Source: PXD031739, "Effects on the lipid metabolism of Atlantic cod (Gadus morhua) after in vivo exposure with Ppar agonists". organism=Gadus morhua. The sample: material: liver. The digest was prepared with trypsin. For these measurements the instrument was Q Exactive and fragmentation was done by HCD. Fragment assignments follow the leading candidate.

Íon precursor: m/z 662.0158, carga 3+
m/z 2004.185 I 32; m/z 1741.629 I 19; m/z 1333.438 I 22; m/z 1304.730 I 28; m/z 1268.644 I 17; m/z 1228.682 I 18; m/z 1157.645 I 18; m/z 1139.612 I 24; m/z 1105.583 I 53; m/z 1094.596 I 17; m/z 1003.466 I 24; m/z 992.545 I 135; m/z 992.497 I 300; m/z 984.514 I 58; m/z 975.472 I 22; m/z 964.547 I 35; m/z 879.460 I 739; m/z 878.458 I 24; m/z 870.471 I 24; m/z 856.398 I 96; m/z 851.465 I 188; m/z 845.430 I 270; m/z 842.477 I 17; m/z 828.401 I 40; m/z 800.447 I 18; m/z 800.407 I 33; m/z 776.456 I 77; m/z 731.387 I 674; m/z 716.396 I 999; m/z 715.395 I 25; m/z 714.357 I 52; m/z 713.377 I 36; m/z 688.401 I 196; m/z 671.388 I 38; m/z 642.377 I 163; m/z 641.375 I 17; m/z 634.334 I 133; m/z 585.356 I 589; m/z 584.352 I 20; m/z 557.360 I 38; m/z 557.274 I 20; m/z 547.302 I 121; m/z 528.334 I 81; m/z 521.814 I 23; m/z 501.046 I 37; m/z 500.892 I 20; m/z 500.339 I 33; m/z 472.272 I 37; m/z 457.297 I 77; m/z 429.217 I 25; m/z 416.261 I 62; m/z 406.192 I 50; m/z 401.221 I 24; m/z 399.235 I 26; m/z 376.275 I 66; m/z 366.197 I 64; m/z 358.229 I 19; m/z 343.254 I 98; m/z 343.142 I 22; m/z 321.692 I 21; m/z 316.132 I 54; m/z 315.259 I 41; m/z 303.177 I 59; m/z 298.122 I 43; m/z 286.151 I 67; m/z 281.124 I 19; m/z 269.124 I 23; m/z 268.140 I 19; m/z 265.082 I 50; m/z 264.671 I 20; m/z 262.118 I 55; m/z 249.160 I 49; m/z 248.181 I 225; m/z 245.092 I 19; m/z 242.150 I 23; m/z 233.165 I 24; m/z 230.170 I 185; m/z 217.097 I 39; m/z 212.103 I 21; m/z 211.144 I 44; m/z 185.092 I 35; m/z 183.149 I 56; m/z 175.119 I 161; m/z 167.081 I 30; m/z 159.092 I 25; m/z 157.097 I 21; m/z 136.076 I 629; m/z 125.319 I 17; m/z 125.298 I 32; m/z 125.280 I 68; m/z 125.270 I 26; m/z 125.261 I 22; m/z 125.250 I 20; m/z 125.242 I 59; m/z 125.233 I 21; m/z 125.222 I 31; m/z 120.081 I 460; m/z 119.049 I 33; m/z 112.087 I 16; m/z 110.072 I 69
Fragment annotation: [(112.09, "imm(R-NH3)"), (120.08, "imm(F)"), (136.08, "imm(Y)"), (157.10, "internal-PS-CO"), (167.08, "internal-PS-H2O"), (175.12, "y1"), (185.09, "internal-PS"), (212.10, "internal-NP"), (230.17, "whole tag"), (242.15, "internal-LQ"), (262.12, "internal-FN"), (286.15, "y2-NH3"), (298.12, "internal-PSM-H2O"), (303.18, "y2"), (315.26, "a1"), (316.13, "internal-PSM"), (343.25, "b1"), (366.20, "y6++"), (399.24, "y3-NH3"), (416.26, "y3"), (429.22, "internal-PSML"), (457.30, "b2"), (500.34, "a3"), (528.33, "b3"), (547.30, "y4"), (557.27, "internal-PSMLQ"), (557.36, "a4"), (585.36, "b4"), (634.33, "y5"), (688.40, "a5"), (713.38, "y6-H2O"), (714.36, "y6-NH3"), (716.40, "b5"), (731.39, "y6"), (828.40, "y7-NH3"), (845.43, "y7"), (851.47, "a6"), (879.46, "b6"), (964.55, "a7"), (975.47, "y8-NH3"), (992.50, "y8"), (992.55, "b7"), (1105.58, "y9"), (1139.61, "b8"), (1268.64, "y10")]
Peptide: [TMT6plex]-INAGMYIFNPSMLQR [0.99]
PTMs: a TMT 6/10/11-plex tag on the N-terminus
Chemical formula: C86[13C]4H143N22[15N]O23S2
Error: -0.9 ppm
Matched intensity: 77%
Cleavages seen: 14 of 14
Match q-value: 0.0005
Protein's organism: Gadus morhua
Order taken from the database: none